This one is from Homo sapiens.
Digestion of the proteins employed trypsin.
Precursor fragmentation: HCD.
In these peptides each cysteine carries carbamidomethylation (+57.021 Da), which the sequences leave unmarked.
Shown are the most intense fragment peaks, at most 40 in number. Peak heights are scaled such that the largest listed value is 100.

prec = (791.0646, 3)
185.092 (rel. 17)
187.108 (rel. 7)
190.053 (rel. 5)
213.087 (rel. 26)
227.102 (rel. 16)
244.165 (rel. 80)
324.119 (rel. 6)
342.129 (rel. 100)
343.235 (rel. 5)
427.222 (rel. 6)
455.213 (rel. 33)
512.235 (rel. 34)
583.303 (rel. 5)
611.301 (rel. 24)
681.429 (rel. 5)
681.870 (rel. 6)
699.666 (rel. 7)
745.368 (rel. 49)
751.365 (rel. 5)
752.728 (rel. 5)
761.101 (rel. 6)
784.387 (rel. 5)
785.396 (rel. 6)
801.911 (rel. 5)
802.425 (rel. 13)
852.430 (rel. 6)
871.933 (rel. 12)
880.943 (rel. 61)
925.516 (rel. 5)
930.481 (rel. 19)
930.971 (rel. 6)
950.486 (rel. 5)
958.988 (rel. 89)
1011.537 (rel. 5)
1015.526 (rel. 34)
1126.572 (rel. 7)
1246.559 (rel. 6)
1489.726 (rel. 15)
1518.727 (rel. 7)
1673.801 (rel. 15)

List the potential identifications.
DPELGVGTLPEHDSQDAGPIVPK
How sure: confident, 99%

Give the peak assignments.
{"244.165": "y2", "343.235": "y3", "681.429": "y7", "1011.537": "y10", "1126.572": "y11", "1489.726": "y14", "745.368": "y14^2", "801.911": "y15^2", "852.430": "y16^2", "880.943": "y17^2", "930.481": "y18^2", "958.988": "y19^2", "1015.526": "y20^2", "213.087": "b2", "342.129": "b3", "455.213": "b4", "512.235": "b5", "611.301": "b6", "871.933": "y17-H2O^2", "324.119": "b3-H2O", "751.365": "b8-H2O", "185.092": "a2", "427.222": "a4", "785.396": "prec-NH3^3", "227.102": "internal PE"}

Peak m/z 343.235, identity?
The ion y3 accounts for m/z 343.235: the last 3 residues (VPK), charge 1+.

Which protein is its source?
Autism susceptibility gene 2 protein (AUTS2, Q8WXX7), residues 248 to 270.

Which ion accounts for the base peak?
The ion at m/z 342.129 is b3, corresponding to the first 3 residues (DPE), charge 1+.